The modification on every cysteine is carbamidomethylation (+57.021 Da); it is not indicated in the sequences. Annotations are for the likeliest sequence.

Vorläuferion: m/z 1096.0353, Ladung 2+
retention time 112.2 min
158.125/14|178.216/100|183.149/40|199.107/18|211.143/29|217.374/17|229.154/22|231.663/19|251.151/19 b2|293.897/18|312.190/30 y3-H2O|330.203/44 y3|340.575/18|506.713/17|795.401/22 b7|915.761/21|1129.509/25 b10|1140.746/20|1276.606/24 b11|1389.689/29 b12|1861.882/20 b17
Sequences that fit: {"LHLQSTDYGNFLANEASPLT": 0.90}
Calculated mass: 2190.0593 Da; Precursor error: -1.5 ppm; Explained intensity: 38%; Cleavages seen: 6 of 19; Protein: V-type proton ATPase subunit d 1 (ATP6V0D1, P61421); Protein's organism: Homo sapiens; Termini: one end was not made by the enzyme

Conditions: Taxon: Homo sapiens. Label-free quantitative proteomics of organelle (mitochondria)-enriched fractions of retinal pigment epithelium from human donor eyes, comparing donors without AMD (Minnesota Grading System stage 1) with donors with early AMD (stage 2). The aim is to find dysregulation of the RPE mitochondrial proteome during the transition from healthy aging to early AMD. Sample conditions: material: retinal pigment epithelium, organelle-enriched fraction; clinical group: early AMD (Minnesota Grading System stage 2). Proteolytic enzyme: trypsin. Spectrometer: Orbitrap Fusion Lumos.